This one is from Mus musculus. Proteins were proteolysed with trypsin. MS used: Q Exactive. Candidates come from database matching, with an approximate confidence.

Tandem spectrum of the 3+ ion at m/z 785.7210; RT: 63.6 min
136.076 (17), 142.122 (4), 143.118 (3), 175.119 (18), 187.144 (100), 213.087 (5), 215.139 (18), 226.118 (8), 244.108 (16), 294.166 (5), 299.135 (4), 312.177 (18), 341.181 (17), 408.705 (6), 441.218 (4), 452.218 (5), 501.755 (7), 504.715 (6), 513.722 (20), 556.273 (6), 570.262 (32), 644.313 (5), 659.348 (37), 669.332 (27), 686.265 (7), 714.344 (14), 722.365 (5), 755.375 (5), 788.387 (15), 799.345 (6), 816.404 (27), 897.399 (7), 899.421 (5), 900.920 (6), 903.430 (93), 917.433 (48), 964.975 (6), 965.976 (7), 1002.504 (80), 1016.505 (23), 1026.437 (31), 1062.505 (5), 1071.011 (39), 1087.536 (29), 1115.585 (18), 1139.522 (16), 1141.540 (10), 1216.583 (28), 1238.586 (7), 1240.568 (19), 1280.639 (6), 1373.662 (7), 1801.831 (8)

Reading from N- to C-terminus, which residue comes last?
R = arginine.

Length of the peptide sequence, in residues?
It has 20 residues.

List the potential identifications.
TIPDKPNSEEEIVSFVEEHR
Confidence: 99%
Alternatives: -

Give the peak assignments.
- a2, 187.144
- y7, 903.430
- y8, 1002.504
- y18²⁺, 1071.011
- y4, 570.262
- y5, 669.332
- y6, 816.404
- b11, 1240.568
- y1, 175.119
- b2, 215.139
- y2, 312.177
- y9, 1115.585
- PDK internal, 341.181
- y18³⁺, 714.344
- y8²⁺, 501.755
- y11, 1373.662
- PNSEEE internal, 686.265
- y16²⁺, 964.975
- b10²⁺, 556.273
- y15²⁺, 900.920
- y6²⁺, 408.705
- y18-NH3²⁺, 1062.505
- PD internal, 213.087
- y2-H2O, 294.166
- y7²⁺, 452.218
- y3, 441.218
- PNS internal, 299.135